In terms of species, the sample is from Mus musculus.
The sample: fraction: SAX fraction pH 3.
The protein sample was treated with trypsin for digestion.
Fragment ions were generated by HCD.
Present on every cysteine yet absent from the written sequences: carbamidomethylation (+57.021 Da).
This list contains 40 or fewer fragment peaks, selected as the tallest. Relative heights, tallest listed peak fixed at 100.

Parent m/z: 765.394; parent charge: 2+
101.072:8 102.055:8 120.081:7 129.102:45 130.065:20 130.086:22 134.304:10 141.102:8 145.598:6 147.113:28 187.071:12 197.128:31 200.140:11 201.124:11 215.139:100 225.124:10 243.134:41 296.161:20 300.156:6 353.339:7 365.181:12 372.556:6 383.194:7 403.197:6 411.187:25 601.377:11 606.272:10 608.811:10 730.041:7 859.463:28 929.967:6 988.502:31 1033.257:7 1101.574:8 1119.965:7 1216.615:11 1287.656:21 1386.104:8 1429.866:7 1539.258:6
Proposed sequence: ELADLEEENRALK, 0.99
Elemental formula: C64H108N18O25 | Theoretical neutral mass: 1528.7733 Da | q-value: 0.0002 | From protein: Cytospin-B (Specc1, Q5SXY1) | Location: 238-250 | Organism: Mus musculus | Measured neutral mass: 1528.773 Da | Order taken from the database: E1-L2, D4-L5, N9-L12
Marked peaks:
101.072 8 ?
102.055 8 a1
120.081 7 ?
129.102 45 y1-18
130.065 20 ?
130.086 22 y1-17
134.304 10 ?
141.102 8 ?
145.598 6 ?
147.113 28 y1
187.071 12 AD internal
197.128 31 ?
200.140 11 ?
201.124 11 ?
215.139 100 a2
225.124 10 b2-18
243.134 41 b2
296.161 20 b3-18
300.156 6 LAD internal
353.339 7 ?
365.181 12 ?
372.556 6 ?
383.194 7 ?
403.197 6 ?
411.187 25 b4-18
601.377 11 y5
606.272 10 ?
608.811 10 y10^2+
730.041 7 ?
859.463 28 y7
929.967 6 ?
988.502 31 y8
1033.257 7 ?
1101.574 8 ?
1119.965 7 ?
1216.615 11 y10
1287.656 21 y11
1386.104 8 ?
1429.866 7 ?
1539.258 6 ?